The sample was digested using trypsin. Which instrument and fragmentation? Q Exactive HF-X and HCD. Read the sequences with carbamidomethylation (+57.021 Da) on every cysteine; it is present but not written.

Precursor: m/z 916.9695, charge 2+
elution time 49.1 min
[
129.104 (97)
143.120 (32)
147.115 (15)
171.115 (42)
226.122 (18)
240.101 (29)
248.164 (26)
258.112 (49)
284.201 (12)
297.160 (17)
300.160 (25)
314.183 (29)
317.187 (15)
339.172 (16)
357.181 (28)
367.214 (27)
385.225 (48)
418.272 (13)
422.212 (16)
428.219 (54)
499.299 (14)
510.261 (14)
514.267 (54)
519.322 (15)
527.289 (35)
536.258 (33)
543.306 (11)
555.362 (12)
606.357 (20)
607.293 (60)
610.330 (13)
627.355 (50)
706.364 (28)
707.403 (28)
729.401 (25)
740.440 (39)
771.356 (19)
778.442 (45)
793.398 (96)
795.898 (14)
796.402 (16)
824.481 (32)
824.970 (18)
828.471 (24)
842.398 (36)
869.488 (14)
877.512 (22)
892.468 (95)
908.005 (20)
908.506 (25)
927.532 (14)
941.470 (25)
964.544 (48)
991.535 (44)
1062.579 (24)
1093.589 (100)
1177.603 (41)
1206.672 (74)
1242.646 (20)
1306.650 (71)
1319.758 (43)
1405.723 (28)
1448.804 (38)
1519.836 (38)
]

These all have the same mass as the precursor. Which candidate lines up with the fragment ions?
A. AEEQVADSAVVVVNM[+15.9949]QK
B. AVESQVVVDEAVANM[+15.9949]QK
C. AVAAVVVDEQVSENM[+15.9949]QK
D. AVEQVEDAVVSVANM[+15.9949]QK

(D)
A count of matched b and y ions gives 3 for A, 7 for B, 4 for C and 19 for D.

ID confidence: very high
Explained peaks: y1-H2O (129.104), a2 (143.120), y1 (147.115), b2 (171.115), b3 (300.160), internal VEQ-H2O (339.172), internal VEQ (357.181), y3 (422.212), b4 (428.219), b5-NH3 (510.261), b5 (527.289), y4 (536.258), y5 (607.293), y6 (706.364), y7-CH4SO (729.401), b7 (771.356), y7 (793.398), y8-CH4SO (828.471), b8 (842.398), y8 (892.468), y9-CH4SO (927.532), b9 (941.470), y9 (991.535), y10 (1062.579), y11 (1177.603), y12-CH4SO (1242.646), y12 (1306.650), y13 (1405.723)
Probably mixed in: ANKAELIESVATSTGLTK [z=2] - y2 (248.164), b4 (385.225), y4 (418.272), b5 (514.267), y5 (519.322), y6 (606.357), b6 (627.355), y7 (707.403), b7 (740.440), y8 (778.442), b8 (869.488), y9 (877.512), y10 (964.544), y11 (1093.589), y12 (1206.672), y13 (1319.758), y14 (1448.804), y15 (1519.836)